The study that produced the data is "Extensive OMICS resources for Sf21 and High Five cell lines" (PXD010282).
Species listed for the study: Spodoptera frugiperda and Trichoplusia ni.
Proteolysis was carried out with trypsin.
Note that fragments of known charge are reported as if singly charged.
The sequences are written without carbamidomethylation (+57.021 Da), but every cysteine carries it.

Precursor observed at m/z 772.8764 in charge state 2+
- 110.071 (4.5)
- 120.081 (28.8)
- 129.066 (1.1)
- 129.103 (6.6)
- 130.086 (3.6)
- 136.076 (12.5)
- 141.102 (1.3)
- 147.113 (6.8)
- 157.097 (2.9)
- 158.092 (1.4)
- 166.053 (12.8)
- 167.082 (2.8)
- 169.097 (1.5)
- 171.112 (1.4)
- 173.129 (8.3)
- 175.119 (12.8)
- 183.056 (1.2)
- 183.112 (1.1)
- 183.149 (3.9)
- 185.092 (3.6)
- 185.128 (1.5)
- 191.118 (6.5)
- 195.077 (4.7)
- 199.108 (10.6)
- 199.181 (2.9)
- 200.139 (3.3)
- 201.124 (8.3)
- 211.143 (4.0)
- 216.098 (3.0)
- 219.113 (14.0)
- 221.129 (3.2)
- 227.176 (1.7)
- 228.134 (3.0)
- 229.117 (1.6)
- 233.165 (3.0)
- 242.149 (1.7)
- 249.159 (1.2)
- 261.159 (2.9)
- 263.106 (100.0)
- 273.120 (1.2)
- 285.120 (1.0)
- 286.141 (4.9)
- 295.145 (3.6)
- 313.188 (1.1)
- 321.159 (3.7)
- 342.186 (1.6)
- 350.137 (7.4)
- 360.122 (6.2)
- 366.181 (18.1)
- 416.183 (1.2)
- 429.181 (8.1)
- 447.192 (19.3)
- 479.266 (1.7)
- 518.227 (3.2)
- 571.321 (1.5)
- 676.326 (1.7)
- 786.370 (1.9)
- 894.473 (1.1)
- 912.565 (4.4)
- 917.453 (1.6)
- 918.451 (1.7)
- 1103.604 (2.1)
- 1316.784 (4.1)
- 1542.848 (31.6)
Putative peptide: AFFLYGSQLAPSPM[+15.9949], 98%
PTMs: oxidation on M14 | Elemental formula: C73H105N15O20S | Mass error: +0.1 ppm | Bond coverage: 8 of 13 | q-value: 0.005 | Measured neutral mass: 1543.738 Da | Specificity: one end was not made by the enzyme | Order not fixed by the main ion series: A1-F2, Y5-L9
Assignments:
* 120.081 = imm(F)
* 136.076 = imm(Y)
* 141.102 = int AP-CO
* 157.097 = int PS-CO
* 166.053 = y(1)
* 167.082 = int PS-H2O
* 169.097 = int AP
* 185.092 = int PS
* 185.128 = int LA
* 191.118 = a(2)
* 199.108 = y(2)-CH4SO
* 216.098 = int SQ
* 219.113 = b(2)
* 233.165 = int FL-CO
* 242.149 = int QL
* 261.159 = int FL
* 263.106 = y(2)
* 273.120 = int GSQ
* 286.141 = y(3)-CH4SO
* 295.145 = int FF
* 313.188 = int QLA
* 350.137 = y(3)
* 366.181 = b(3)
* 429.181 = y(4)-H2O
* 447.192 = y(4)
* 479.266 = b(4)
* 518.227 = y(5)